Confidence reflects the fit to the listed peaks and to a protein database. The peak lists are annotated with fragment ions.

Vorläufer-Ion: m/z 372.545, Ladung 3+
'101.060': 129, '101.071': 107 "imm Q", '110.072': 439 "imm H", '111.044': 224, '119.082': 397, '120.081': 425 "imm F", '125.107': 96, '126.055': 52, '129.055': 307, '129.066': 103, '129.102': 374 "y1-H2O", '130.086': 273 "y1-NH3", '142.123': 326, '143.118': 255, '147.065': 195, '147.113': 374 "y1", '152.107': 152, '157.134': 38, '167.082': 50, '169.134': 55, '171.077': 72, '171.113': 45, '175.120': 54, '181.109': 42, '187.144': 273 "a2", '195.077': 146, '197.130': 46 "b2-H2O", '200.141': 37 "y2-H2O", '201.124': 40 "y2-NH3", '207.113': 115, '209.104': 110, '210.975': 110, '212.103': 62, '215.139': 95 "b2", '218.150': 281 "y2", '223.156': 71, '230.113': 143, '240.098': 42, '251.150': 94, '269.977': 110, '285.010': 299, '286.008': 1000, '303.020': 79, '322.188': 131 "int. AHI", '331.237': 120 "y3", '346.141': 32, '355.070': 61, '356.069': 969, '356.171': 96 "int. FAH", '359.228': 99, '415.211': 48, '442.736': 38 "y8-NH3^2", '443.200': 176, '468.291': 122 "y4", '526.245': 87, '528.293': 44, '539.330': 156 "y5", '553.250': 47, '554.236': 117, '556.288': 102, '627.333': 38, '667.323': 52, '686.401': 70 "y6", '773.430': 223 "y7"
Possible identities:
#1 LTQSFAHIAK: 99%
Mods: none; Calculated mass: 1114.6135 Da; Matched intensity: 35%; Source protein: DNA polymerase III PolC-type (polC, P13267); Measured neutral mass: 1114.613 Da

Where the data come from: organism=Bacillus subtilis subsp. subtilis str. 168. The sample: strain: 168. The peptides come from proteins digested with trypsin. Spectrometer: Q Exactive.